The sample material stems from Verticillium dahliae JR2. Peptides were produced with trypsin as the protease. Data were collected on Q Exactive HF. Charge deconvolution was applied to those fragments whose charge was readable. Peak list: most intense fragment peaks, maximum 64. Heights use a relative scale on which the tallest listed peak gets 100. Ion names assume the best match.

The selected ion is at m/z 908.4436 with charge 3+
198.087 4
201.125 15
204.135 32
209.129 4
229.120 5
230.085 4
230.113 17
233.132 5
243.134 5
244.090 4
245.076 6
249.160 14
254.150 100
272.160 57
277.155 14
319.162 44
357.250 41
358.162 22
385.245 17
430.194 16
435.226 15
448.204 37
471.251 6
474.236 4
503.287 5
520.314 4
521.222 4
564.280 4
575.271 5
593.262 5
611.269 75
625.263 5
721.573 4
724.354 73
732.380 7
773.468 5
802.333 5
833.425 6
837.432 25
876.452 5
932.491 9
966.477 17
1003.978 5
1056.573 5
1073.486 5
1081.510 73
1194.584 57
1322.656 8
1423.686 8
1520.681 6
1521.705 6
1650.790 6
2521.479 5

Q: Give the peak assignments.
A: 204.135 -> y2, 319.162 -> y3, 448.204 -> y4, 611.269 -> y5, 724.354 -> y6, 837.432 -> y7, 966.477 -> y8, 1081.510 -> y9, 1194.584 -> y10, 1322.656 -> y11, 1423.686 -> y12, 1650.790 -> y14, 201.125 -> b2, 272.160 -> b3, 385.245 -> b4, 1073.486 -> b10, 430.194 -> y4-H2O, 593.262 -> y5-H2O, 254.150 -> b3-H2O, 357.250 -> a4, 229.120 -> ID internal, 230.113 -> TQ internal, 243.134 -> EI internal, 245.076 -> DE internal, 249.160 -> IY-CO internal, 277.155 -> IY internal, 358.162 -> IDE internal, 435.226 -> SAIY internal, 521.222 -> LYED internal

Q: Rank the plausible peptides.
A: LSAIYGGTYM(ox)LNTQIDEILYEDGK (prob. 0.99)

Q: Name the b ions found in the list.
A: b2, b3, b4 and b10.

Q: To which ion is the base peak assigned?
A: The peak at m/z 254.150 comes from b3-H2O, that is, the first 3 residues (LSA), charge 1+ after loss of water.